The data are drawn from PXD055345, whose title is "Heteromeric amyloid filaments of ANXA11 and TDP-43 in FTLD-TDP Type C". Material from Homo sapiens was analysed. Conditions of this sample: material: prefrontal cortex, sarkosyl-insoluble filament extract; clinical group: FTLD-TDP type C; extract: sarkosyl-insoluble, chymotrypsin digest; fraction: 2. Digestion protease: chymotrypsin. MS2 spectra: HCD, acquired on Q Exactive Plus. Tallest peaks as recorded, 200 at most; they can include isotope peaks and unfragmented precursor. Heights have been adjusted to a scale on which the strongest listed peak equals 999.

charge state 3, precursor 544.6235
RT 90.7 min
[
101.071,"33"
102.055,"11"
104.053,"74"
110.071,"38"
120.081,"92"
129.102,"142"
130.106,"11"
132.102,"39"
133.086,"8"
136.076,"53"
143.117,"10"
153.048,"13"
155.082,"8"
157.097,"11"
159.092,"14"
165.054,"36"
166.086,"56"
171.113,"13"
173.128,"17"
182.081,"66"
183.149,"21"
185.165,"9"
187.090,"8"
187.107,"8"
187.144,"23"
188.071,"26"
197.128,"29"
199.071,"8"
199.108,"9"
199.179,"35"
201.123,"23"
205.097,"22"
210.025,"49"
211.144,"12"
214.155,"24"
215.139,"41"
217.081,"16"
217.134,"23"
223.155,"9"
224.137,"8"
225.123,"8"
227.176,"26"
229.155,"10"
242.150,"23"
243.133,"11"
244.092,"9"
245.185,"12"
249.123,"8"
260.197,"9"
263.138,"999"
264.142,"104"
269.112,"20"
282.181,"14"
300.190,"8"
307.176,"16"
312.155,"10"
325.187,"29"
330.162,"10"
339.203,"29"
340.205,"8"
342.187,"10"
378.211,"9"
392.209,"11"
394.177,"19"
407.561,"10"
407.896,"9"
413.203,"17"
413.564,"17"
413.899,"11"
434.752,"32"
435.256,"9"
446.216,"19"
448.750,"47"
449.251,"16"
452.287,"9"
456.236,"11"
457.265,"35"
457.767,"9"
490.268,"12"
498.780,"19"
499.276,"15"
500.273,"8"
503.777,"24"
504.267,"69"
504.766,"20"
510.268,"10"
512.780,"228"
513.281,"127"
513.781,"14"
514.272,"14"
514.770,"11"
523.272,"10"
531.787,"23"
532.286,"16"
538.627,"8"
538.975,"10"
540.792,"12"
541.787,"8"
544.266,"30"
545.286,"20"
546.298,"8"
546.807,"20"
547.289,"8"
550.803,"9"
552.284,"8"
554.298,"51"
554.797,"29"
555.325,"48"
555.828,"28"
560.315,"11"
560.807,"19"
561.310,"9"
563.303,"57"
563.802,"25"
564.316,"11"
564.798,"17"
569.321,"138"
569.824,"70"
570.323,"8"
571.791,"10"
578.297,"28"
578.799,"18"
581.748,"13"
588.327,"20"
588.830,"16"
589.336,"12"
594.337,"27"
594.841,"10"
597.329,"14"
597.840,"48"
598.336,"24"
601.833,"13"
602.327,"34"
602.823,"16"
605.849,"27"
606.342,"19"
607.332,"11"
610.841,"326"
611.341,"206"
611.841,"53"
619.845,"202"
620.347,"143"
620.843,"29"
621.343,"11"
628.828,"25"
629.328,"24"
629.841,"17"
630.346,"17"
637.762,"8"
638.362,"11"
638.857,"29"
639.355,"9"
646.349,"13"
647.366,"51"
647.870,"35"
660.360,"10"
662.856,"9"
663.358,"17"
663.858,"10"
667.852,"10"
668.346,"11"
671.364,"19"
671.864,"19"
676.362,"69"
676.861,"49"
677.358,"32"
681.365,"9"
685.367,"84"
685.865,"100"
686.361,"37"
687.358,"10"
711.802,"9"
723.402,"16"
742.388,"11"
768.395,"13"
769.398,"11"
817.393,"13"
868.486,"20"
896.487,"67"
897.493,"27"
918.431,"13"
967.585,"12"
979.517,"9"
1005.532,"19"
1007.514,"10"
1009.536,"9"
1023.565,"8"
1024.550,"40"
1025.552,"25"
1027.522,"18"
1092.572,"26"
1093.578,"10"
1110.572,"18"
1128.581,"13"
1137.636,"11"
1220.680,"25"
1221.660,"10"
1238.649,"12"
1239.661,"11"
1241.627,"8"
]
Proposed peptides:
  KSGERQPIQITMPF	0.99
Chemical formula: C72H118N20O21S | Precursor mass error: -0.9 ppm | Explained intensity: 59% | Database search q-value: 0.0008 | Taxon: Homo sapiens | Cleavage: one end was not made by the enzyme
Assignments: y2 = 263.138, b11-H2O++ = 610.841, b9++ = 512.780, b11-H2O++ isotope = 611.341, b11++ = 619.845, b11++ isotope = 620.347, b10++ = 569.321, b9++ isotope = 513.281, y2 isotope = 264.142, b12++ isotope = 685.865, imm F = 120.081, b12++ = 685.367, imm M = 104.053, b10++ isotope = 569.824, b12-H2O++ = 676.362, b9-NH3++ = 504.267, b8 = 896.487, y1 = 166.086, b11-H2O++ 2nd isotope = 611.841, b12-H2O++ isotope = 676.861, b8++ = 448.750, int(IT) = 215.139, b9 = 1024.550, b12++ 2nd isotope = 686.361, imm Q = 101.071, b12-H2O++ 2nd isotope = 677.358, int(QPI) = 339.203, int(IT-H2O) = 197.128, b8 isotope = 897.493, b11-H2O = 1220.680, b9 isotope = 1025.552, int(IQ-CO) = 214.155, b9-H2O++ = 503.777, int(IT-CO) = 187.144, int(IQ) = 242.150, int(PI-CO) = 183.149, b9-NH3++ isotope = 504.766, b10-NH3++ = 560.807, y3 = 394.177, b8++ isotope = 449.251, b9++ 2nd isotope = 513.781, int(PI) = 211.144, b7++ = 392.209, b10-H2O++ = 560.315, b6-H2O = 668.346, b10 = 1137.636, imm E = 102.055, b11-NH3 = 1221.660, int(PIQI) = 452.287, b2-NH3 = 199.108, b10-NH3++ isotope = 561.310, int(QPI) isotope = 340.205, b10++ 2nd isotope = 570.323